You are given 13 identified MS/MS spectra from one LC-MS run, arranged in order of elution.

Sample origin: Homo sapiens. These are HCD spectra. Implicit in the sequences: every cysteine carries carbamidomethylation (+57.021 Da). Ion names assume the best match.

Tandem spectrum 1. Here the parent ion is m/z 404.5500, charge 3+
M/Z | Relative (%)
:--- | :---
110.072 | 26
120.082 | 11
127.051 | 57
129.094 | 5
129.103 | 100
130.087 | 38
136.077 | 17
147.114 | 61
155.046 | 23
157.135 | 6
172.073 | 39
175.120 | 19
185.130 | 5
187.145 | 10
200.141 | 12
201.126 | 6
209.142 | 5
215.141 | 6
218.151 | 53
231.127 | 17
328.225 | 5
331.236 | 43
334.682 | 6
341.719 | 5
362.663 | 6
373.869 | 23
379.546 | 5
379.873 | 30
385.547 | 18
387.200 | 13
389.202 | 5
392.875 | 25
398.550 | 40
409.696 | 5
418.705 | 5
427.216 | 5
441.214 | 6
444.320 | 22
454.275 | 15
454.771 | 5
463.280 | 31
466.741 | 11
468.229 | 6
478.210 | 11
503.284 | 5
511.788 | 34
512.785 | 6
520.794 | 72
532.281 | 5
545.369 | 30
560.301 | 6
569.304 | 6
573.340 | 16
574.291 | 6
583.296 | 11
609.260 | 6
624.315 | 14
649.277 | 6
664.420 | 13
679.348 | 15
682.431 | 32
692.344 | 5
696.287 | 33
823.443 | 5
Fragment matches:
- 147.11: y1+
- 218.15: y2+
- 331.24: y3+
- 444.32: y4+
- 545.37: y5+
- 682.43: y6+
- 341.72: y6++
- 463.28: y8++
- 520.79: y9++
- 385.55: y10+++
- 172.07: b2+
- 441.21: b8++
- 129.10: y1-H2O+
- 130.09: y1-NH3+
- 200.14: y2-H2O+
- 201.13: y2-NH3+
- 664.42: y6-H2O+
- 454.28: y8-H2O++
- 454.77: y8-NH3++
- 511.79: y9-H2O++
- 569.30: y10-NH3++
- 155.05: b2-NH3+
- 649.28: b6-H2O+
- 398.55: precursor-H2O+++
- 157.14: LA-CO internal
- 185.13: LA internal
- 187.15: TL-CO internal
- 215.14: TL internal
- 328.23: TLL internal
- 110.07: imm H
Candidate peptides:
1. GNDDKHTLLAK	90%
Calculated mass: 1210.6306 Da
Matched intensity: 65%
Bonds covered: 9 of 10
Organism: Homo sapiens

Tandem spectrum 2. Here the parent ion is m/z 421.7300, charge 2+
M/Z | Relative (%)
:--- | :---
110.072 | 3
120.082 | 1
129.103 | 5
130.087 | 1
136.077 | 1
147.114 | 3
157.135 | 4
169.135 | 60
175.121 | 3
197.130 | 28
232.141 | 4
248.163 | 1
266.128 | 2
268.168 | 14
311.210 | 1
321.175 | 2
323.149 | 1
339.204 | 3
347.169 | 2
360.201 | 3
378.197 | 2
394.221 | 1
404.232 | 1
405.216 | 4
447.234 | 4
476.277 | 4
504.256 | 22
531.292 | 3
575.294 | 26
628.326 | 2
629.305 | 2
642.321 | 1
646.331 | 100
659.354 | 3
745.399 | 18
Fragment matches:
- 175.12: y1+
- 232.14: y2+
- 360.20: y4+
- 447.23: y5+
- 504.26: y6+
- 575.29: y7+
- 646.33: y8+
- 745.40: y9+
- 197.13: b2+
- 268.17: b3+
- 339.20: b4+
- 628.33: y8-H2O+
- 629.31: y8-NH3+
- 169.14: a2+
- 311.21: a4+
Candidate peptides:
1. PVAAGSGAGR	99%
Calculated mass: 841.4406 Da
Matched intensity: 86%
Bonds covered: 8 of 9
Organism: Homo sapiens

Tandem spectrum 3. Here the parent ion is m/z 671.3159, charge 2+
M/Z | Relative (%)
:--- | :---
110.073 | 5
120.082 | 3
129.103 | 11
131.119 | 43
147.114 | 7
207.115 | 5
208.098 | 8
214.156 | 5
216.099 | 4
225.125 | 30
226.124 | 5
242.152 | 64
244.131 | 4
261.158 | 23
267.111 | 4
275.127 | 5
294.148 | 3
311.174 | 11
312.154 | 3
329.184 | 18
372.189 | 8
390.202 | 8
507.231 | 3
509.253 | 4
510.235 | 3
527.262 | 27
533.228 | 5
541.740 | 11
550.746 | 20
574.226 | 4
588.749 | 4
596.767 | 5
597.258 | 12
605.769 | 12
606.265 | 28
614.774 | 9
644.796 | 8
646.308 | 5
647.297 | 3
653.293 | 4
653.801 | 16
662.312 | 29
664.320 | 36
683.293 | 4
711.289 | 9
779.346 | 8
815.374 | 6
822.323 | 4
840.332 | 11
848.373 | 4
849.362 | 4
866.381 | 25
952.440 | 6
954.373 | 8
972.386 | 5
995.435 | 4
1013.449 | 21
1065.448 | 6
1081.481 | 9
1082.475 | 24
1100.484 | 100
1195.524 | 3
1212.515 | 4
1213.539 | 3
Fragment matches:
- 147.11: y1+
- 261.16: y2+
- 390.20: y3+
- 527.26: y4+
- 664.32: y5+
- 779.35: y6+
- 866.38: y7+
- 1013.45: y8+
- 507.23: y8++
- 1100.48: y9+
- 550.75: y9++
- 614.77: y10++
- 242.15: b2+
- 329.18: b3+
- 815.37: b7+
- 952.44: b8+
- 1081.48: b9+
- 1195.52: b10+
- 129.10: y1-H2O+
- 244.13: y2-NH3+
- 372.19: y3-H2O+
- 509.25: y4-H2O+
- 510.24: y4-NH3+
- 646.31: y5-H2O+
- 647.30: y5-NH3+
- 848.37: y7-H2O+
- 849.36: y7-NH3+
- 995.44: y8-H2O+
- 1082.48: y9-H2O+
- 541.74: y9-H2O++
- 605.77: y10-H2O++
- 606.27: y10-NH3++
- 225.13: b2-NH3+
- 311.17: b3-H2O+
- 312.15: b3-NH3+
- 214.16: a2+
- 662.31: precursor-H2O++
- 216.10: QS internal
- 267.11: HE internal
- 275.13: HH internal
- 110.07: imm H
- 120.08: imm F
Candidate peptides:
1. LQSFSDHHENK	99%
Calculated mass: 1340.6109 Da
Matched intensity: 78%
Bonds covered: 10 of 10
Organism: Homo sapiens

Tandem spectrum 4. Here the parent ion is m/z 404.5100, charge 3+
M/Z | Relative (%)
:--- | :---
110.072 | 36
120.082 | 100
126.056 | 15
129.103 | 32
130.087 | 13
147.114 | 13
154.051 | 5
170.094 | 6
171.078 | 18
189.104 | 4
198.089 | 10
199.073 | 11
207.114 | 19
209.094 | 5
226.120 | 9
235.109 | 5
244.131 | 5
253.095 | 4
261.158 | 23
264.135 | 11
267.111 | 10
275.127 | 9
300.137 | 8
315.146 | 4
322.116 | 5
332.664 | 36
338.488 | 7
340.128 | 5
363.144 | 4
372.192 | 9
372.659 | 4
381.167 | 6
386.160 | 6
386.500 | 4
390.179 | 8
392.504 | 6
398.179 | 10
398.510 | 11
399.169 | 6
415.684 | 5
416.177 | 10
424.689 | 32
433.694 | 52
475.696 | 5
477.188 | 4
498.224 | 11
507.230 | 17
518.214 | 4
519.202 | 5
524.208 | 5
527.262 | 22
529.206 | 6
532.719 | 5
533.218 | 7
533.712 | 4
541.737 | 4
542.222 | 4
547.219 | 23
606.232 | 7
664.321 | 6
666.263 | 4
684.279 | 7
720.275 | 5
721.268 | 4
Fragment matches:
- 147.11: y1+
- 261.16: y2+
- 527.26: y4+
- 264.14: y4++
- 664.32: y5+
- 332.66: y5++
- 390.18: y6++
- 433.69: y7++
- 507.23: y8++
- 338.49: y8+++
- 199.07: b2+
- 129.10: y1-H2O+
- 130.09: y1-NH3+
- 244.13: y2-NH3+
- 372.19: y3-H2O+
- 424.69: y7-H2O++
- 498.22: y8-H2O++
- 541.74: y9-H2O++
- 524.21: b9-H2O++
- 171.08: a2+
- 398.51: precursor-H2O+++
- 207.11: SF-CO internal
- 235.11: SF internal
- 253.10: DH internal
- 267.11: HE internal
- 275.13: HH internal
- 322.12: SDH-H2O internal
- 340.13: SDH internal
- 477.19: SDHH internal
- 518.21: HHEN internal
- 519.20: DHHE internal
- 110.07: imm H
- 120.08: imm F
Candidate peptides:
1. (pyro)-QSFSDHHENK	99%
Calculated mass: 1210.5003 Da
Matched intensity: 73%
Bonds covered: 7 of 9
Organism: Homo sapiens

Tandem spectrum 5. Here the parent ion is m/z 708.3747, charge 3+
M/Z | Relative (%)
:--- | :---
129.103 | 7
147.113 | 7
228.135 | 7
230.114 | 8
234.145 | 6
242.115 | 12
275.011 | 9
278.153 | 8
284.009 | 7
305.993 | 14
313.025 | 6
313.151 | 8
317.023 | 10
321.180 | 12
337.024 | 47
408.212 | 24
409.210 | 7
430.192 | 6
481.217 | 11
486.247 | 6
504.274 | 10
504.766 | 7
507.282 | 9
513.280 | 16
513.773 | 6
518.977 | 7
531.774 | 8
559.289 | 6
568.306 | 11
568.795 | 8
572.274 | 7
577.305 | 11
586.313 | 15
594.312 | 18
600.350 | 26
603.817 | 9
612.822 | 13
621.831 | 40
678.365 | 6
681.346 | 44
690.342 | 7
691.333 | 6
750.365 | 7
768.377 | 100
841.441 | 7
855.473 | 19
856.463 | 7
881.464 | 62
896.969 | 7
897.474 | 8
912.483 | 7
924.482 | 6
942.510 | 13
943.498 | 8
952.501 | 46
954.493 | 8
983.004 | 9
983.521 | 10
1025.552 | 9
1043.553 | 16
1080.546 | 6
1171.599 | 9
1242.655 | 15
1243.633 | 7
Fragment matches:
- 147.11: y1+
- 234.15: y2+
- 321.18: y3+
- 408.21: y4+
- 507.28: y5+
- 594.31: y6+
- 681.35: y7+
- 768.38: y8+
- 881.46: y9+
- 952.50: y10+
- 1080.55: y11+
- 896.97: y18++
- 600.35: b6+
- 855.47: b9+
- 942.51: b10+
- 1043.55: b11+
- 1171.60: b12+
- 586.31: b12++
- 1242.66: b13+
- 621.83: b13++
- 678.37: b14++
- 129.10: y1-H2O+
- 750.37: y8-H2O+
- 531.77: y11-H2O++
- 242.12: b3-H2O+
- 313.15: b4-H2O+
- 924.48: b10-H2O+
- 1025.55: b11-H2O+
- 513.28: b11-H2O++
- 513.77: b11-NH3++
- 577.31: b12-H2O++
- 612.82: b13-H2O++
- 230.11: TQ internal
- 572.27: PSASTQ internal
- 897.47: y18++ isotope
Candidate peptides:
1. GTTALRPSASTQALSSSVSSSK	99%
Calculated mass: 2122.0866 Da
Matched intensity: 70%
Bonds covered: 15 of 21
Organism: Homo sapiens

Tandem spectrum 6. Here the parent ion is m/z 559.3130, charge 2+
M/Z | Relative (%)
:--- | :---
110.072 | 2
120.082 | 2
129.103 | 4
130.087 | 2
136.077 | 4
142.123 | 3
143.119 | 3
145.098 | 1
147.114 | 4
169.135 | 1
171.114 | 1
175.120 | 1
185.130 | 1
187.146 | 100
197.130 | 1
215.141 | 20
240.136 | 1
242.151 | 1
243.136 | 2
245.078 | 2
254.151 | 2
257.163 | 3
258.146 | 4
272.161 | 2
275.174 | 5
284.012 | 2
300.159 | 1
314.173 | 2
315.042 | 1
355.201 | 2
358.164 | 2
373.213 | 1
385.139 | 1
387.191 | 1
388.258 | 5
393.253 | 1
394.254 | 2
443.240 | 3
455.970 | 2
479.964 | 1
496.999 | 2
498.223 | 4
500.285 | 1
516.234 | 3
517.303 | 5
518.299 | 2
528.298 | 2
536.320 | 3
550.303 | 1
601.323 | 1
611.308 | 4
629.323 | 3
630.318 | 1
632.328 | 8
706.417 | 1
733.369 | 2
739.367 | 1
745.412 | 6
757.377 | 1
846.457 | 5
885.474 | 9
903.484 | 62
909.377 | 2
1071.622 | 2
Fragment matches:
- 147.11: y1+
- 275.17: y2+
- 388.26: y3+
- 517.30: y4+
- 632.33: y5+
- 745.41: y6+
- 846.46: y7+
- 903.48: y8+
- 215.14: b2+
- 272.16: b3+
- 373.21: b4+
- 601.32: b6+
- 129.10: y1-H2O+
- 130.09: y1-NH3+
- 257.16: y2-H2O+
- 258.15: y2-NH3+
- 885.47: y8-H2O+
- 443.24: y8-H2O++
- 197.13: b2-H2O+
- 254.15: b3-H2O+
- 355.20: b4-H2O+
- 187.15: a2+
- 550.30: precursor-H2O++
- 143.12: IG-CO internal
- 171.11: IG internal
- 242.15: IQ internal
- 243.14: EI internal
- 245.08: DE internal
- 358.16: IDE internal
- 387.19: GTID internal
Candidate peptides:
1. TIGTIDEIQK	99%
Calculated mass: 1116.6027 Da
Matched intensity: 81%
Bonds covered: 8 of 9
Organism: Homo sapiens

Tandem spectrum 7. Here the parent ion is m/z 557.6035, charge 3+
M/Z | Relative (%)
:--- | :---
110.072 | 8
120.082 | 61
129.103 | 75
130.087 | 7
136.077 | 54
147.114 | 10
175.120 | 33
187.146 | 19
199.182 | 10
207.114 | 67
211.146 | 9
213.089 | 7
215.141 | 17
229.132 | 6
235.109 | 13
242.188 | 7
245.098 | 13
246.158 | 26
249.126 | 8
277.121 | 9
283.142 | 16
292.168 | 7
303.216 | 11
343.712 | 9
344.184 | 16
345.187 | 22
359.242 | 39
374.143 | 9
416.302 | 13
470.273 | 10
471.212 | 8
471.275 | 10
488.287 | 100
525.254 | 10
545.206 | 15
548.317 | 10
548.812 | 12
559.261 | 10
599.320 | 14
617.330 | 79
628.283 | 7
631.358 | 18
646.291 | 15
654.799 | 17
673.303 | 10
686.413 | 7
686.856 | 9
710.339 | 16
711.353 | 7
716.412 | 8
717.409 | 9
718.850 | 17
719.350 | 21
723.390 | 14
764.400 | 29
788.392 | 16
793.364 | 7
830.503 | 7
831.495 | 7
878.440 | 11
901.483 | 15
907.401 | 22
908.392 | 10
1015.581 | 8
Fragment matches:
- 175.12: y1+
- 246.16: y2+
- 359.24: y3+
- 488.29: y4+
- 617.33: y5+
- 764.40: y6+
- 878.44: y7+
- 654.80: y11++
- 718.85: y12++
- 235.11: b2+
- 793.36: b7+
- 907.40: b8+
- 229.13: y2-NH3+
- 470.27: y4-H2O+
- 599.32: y5-H2O+
- 646.29: y11-NH3++
- 686.86: y12-CH4SO++
- 710.34: y12-NH3++
- 207.11: a2+
- 245.10: PM(ox) internal
- 249.13: FE-CO internal
- 277.12: FE internal
- 292.17: YK internal
- 374.14: PM(ox)E internal
- 545.21: PM(ox)EGN internal
- 120.08: imm F
- 136.08: imm Y
- 719.35: y12++ isotope
Candidate peptides:
1. AYKPM(ox)EGNFEEIAR	99%
Calculated mass: 1669.7770 Da
Matched intensity: 61%
Bonds covered: 9 of 13
Organism: Homo sapiens

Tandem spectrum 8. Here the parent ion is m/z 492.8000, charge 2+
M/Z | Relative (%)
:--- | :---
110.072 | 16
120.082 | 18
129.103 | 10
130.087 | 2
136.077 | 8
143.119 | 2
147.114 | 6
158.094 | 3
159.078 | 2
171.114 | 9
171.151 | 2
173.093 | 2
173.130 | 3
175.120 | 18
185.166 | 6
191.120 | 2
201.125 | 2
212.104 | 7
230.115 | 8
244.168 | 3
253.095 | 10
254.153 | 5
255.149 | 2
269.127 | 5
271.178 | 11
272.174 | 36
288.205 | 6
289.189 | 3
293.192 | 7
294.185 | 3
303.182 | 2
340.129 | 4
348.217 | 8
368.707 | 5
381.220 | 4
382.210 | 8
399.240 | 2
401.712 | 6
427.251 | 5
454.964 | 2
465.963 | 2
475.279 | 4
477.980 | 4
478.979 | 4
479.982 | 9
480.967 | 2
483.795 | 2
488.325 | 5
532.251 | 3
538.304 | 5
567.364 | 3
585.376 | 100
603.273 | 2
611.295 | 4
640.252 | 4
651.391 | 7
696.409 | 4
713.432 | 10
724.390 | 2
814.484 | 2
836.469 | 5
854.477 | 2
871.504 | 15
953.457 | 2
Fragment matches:
- 175.12: y1+
- 288.21: y2+
- 488.33: y4+
- 585.38: y5+
- 293.19: y5++
- 713.43: y6+
- 814.48: y7+
- 871.50: y8+
- 171.11: b2+
- 158.09: y1-NH3+
- 271.18: y2-NH3+
- 567.36: y5-H2O+
- 696.41: y6-NH3+
- 348.22: y6-H2O++
- 854.48: y8-NH3+
- 427.25: y8-H2O++
- 254.15: b3-H2O+
- 382.21: b4-H2O+
- 143.12: a2+
- 244.17: a3+
- 483.80: precursor-H2O++
- 159.08: GT internal
- 173.13: TV-CO internal
- 201.13: TV internal
- 212.10: TQ-H2O internal
- 230.12: TQ internal
Candidate peptides:
1. LGTQPTVLR	99%
Calculated mass: 983.5764 Da
Matched intensity: 54%
Bonds covered: 7 of 8
Organism: Homo sapiens

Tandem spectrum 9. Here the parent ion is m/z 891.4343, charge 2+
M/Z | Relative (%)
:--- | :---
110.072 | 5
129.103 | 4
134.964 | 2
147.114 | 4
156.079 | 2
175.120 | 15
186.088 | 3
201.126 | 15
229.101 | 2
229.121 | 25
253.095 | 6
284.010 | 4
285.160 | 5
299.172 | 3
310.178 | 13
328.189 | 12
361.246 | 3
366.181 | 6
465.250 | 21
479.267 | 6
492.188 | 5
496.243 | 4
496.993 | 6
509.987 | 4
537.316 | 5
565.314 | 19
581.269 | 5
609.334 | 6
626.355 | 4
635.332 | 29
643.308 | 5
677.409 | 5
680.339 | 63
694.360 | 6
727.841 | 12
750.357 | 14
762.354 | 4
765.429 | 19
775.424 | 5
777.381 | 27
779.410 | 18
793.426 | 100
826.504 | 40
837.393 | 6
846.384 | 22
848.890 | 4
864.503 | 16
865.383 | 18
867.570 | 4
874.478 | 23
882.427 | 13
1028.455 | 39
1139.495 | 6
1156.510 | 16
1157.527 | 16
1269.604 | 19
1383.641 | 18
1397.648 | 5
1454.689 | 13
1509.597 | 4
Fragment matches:
- 175.12: y1+
- 635.33: y6+
- 750.36: y7+
- 865.38: y8+
- 1028.46: y9+
- 1156.51: y10+
- 1269.60: y11+
- 1383.64: y12+
- 1454.69: y13+
- 727.84: y13++
- 777.38: y14++
- 229.12: b2+
- 328.19: b3+
- 626.36: b6+
- 1139.50: y10-NH3+
- 310.18: b3-H2O+
- 496.24: b5-NH3+
- 609.33: b6-NH3+
- 201.13: a2+
- 882.43: precursor-H2O++
- 285.16: VAN internal
- 299.17: ANL internal
Candidate peptides:
1. EVVANLQYDDGSGMKR	99%
Calculated mass: 1780.8414 Da
Matched intensity: 40%
Bonds covered: 10 of 15
Organism: Homo sapiens

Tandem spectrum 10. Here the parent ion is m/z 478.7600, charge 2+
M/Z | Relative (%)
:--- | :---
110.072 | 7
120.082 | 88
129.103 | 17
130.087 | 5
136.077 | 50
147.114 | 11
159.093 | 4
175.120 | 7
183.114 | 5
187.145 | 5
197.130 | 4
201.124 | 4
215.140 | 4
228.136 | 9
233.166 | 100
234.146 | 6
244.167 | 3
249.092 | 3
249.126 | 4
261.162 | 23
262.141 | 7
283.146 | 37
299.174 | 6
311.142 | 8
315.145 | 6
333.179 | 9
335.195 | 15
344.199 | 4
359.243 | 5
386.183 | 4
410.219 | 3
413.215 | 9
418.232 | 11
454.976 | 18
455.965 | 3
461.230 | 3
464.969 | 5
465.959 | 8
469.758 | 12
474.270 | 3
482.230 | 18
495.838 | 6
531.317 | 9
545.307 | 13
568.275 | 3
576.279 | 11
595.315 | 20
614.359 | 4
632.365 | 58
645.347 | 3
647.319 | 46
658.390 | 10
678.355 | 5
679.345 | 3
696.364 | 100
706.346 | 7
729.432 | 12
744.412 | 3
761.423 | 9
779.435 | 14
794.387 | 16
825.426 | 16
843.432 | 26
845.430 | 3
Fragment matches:
- 147.11: y1+
- 234.15: y2+
- 335.20: y3+
- 482.23: y4+
- 595.32: y5+
- 696.36: y6+
- 843.43: y7+
- 261.16: b2+
- 129.10: y1-H2O+
- 130.09: y1-NH3+
- 418.23: y4-CH4SO+
- 531.32: y5-CH4SO+
- 632.37: y6-CH4SO+
- 678.36: y6-H2O+
- 779.44: y7-CH4SO+
- 825.43: y7-H2O+
- 413.22: y7-H2O++
- 344.20: b3-H2O+
- 233.17: a2+
- 469.76: precursor-H2O++
- 187.15: TL-CO internal
- 197.13: TL-H2O internal
- 215.14: TL internal
- 249.09: M(ox)T internal
- 249.13: FT internal
- 120.08: imm F
Candidate peptides:
1. LFTLM(ox)TSK	90%
Calculated mass: 955.5049 Da
Matched intensity: 62%
Bonds covered: 7 of 7
Organism: Homo sapiens

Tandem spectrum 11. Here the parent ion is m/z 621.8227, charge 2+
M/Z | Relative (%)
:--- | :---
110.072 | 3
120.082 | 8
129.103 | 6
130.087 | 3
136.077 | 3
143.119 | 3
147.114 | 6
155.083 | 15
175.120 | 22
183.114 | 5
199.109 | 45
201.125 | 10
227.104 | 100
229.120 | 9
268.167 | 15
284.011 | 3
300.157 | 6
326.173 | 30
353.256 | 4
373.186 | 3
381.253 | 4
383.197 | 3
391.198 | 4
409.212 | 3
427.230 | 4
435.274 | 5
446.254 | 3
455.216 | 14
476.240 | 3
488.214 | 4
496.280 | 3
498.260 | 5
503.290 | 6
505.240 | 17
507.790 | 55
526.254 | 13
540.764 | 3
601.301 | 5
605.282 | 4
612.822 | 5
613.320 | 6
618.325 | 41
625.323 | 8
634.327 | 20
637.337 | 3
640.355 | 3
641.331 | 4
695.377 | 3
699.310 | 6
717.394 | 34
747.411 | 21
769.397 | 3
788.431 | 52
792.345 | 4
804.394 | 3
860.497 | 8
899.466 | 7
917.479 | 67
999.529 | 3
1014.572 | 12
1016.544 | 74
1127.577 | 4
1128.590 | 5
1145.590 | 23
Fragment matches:
- 175.12: y1+
- 391.20: y3+
- 505.24: y4+
- 618.33: y5+
- 717.39: y6+
- 788.43: y7+
- 917.48: y8+
- 1016.54: y9+
- 1145.59: y10+
- 227.10: b2+
- 326.17: b3+
- 455.22: b4+
- 526.25: b5+
- 625.32: b6+
- 373.19: y3-H2O+
- 488.21: y4-NH3+
- 601.30: y5-NH3+
- 899.47: y8-H2O+
- 1127.58: y10-H2O+
- 199.11: a2+
- 498.26: a5+
- 612.82: precursor-H2O++
- 201.13: EV-CO internal
- 229.12: EV internal
- 300.16: VEA internal
- 613.32: precursor-H2O++ isotope
- 1128.59: y10-H2O+ isotope
Candidate peptides:
1. PEVEAVLNTDR	99%
Calculated mass: 1241.6252 Da
Matched intensity: 70%
Bonds covered: 9 of 10
Organism: Homo sapiens

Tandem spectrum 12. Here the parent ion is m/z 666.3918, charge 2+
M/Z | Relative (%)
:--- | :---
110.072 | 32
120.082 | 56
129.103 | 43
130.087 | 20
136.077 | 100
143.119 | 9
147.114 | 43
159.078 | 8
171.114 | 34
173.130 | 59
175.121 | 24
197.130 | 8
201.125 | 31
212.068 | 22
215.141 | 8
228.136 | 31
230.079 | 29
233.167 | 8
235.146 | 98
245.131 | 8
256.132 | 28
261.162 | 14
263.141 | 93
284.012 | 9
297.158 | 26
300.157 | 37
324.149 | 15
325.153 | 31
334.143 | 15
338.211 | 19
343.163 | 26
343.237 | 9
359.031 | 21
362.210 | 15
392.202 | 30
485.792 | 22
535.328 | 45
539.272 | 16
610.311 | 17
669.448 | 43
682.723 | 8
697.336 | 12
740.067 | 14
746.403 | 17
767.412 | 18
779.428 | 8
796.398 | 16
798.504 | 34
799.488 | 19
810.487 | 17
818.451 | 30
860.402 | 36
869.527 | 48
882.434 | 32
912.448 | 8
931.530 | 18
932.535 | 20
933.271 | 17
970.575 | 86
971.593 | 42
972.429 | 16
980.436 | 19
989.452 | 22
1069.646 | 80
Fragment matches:
- 147.11: y1+
- 343.24: y3+
- 669.45: y6+
- 869.53: y8+
- 970.58: y9+
- 485.79: y9++
- 1069.65: y10+
- 535.33: y10++
- 263.14: b2+
- 362.21: b3+
- 129.10: y1-H2O+
- 130.09: y1-NH3+
- 245.13: b2-H2O+
- 235.15: a2+
- 300.16: EGL internal
- 136.08: imm Y
Candidate peptides:
1. YVVTAEGLRPVK	99%
Calculated mass: 1330.7609 Da
Matched intensity: 43%
Bonds covered: 6 of 11
Organism: Homo sapiens

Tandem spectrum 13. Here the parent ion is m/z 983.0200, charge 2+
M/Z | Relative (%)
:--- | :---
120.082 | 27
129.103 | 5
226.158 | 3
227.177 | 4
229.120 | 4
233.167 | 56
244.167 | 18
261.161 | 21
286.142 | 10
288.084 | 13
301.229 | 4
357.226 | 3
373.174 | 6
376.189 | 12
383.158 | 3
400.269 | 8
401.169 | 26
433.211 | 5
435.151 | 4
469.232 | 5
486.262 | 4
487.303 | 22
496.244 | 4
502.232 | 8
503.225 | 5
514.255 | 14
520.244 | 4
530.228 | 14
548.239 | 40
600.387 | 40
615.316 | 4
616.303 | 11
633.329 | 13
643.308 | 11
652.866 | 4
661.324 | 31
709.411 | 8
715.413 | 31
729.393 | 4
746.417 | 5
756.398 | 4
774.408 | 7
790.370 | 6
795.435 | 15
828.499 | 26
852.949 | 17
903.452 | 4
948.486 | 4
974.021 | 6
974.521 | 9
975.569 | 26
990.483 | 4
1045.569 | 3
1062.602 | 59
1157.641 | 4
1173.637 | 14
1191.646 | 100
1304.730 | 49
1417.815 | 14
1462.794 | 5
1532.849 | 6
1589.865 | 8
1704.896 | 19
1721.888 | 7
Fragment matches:
- 244.17: y2+
- 400.27: y3+
- 487.30: y4+
- 600.39: y5+
- 715.41: y6+
- 828.50: y7+
- 975.57: y8+
- 1062.60: y9+
- 1191.65: y10+
- 1304.73: y11+
- 652.87: y11++
- 1417.82: y12+
- 709.41: y12++
- 1532.85: y13+
- 1589.87: y14+
- 795.44: y14++
- 1704.90: y15+
- 852.95: y15++
- 261.16: b2+
- 376.19: b3+
- 433.21: b4+
- 548.24: b5+
- 661.32: b6+
- 774.41: b7+
- 903.45: b8+
- 990.48: b9+
- 1721.89: b15+
- 129.10: y1-H2O+
- 226.16: y2-H2O+
- 1045.57: y9-NH3+
- 1173.64: y10-H2O+
- 530.23: b5-H2O+
- 643.31: b6-H2O+
- 756.40: b7-H2O+
- 233.17: a2+
- 520.24: a5+
- 633.33: a6+
- 746.42: a7+
- 974.02: precursor-H2O++
- 974.52: precursor-NH3++
- 227.18: LI internal
- 229.12: ID internal
- 286.14: IDG internal
- 288.08: DGD internal
- 357.23: ISR internal
- 401.17: IDGD internal
- 120.08: imm F
Candidate peptides:
1. FIDGDLIESFLDISRPK	90%
Calculated mass: 1964.0255 Da
Matched intensity: 90%
Bonds covered: 14 of 16
Organism: Homo sapiens